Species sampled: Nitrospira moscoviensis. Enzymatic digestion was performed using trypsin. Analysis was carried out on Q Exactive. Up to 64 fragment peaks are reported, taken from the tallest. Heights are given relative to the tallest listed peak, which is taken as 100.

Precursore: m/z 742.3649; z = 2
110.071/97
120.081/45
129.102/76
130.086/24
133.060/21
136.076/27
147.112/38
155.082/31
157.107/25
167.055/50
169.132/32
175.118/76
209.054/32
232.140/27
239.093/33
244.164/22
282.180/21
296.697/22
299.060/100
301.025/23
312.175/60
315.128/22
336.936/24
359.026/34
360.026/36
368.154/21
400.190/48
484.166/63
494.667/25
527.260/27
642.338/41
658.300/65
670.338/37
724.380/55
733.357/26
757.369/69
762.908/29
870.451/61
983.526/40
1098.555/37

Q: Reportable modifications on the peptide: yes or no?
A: No, none.

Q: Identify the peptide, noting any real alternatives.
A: QADADLLVMGTHGR
Conf.: 99%
Alternative assignments: none

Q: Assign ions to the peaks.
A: immonium H (110.071) | y1-H2O (157.107) | y1 (175.118) | y2 (232.140) | b3 (315.128) | b4-H2O (368.154) | b5-NH3 (484.166) | y5 (527.260) | y6 (658.300) | prec-H2O++ (733.357) | y7 (757.369) | y8 (870.451) | y9 (983.526) | y10 (1098.555)